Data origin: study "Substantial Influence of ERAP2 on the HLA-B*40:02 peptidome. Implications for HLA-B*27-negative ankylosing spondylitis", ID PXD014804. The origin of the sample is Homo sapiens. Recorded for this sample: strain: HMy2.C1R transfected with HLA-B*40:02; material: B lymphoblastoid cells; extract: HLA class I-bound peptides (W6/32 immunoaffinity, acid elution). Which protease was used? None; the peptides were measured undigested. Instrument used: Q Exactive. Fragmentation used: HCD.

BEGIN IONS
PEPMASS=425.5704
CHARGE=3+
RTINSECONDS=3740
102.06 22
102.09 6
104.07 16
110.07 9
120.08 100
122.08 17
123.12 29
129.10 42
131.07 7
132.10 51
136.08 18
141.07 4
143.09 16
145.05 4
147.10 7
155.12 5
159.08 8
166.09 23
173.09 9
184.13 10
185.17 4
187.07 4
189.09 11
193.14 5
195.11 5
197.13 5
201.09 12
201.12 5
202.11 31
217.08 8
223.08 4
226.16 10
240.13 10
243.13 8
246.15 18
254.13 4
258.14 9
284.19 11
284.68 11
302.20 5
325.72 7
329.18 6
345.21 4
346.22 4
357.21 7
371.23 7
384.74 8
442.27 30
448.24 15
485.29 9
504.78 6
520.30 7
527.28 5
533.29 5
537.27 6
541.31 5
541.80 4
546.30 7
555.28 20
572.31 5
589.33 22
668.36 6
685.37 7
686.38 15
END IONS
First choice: KEIAFPKAEEL
Confidence in the match: very high, 99%
Elemental formula: C59H95N13O18; Monoisotopic mass: 1273.6918 Da; Matched intensity: 36%; Backbone bonds with an ion: 5 of 10; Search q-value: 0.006; Source protein: STAM-binding protein (STAMBP, O95630); Location: 96-106; Measured neutral mass: 1273.689 Da; Residues the ladder does not order: K1-E2, P6-E10
Peak annotations:
| m/z | ion |
|---|---|
| 102.06 | imm E |
| 120.08 | imm F |
| 132.10 | y1 |
| 240.13 | b2-H2O |
| 258.14 | b2 |
| 329.18 | internal KAE |
| 371.23 | b3 |
| 442.27 | b4 |
| 555.28 | internal PKAEE |
| 589.33 | b5 |
| 668.36 | y6-H2O |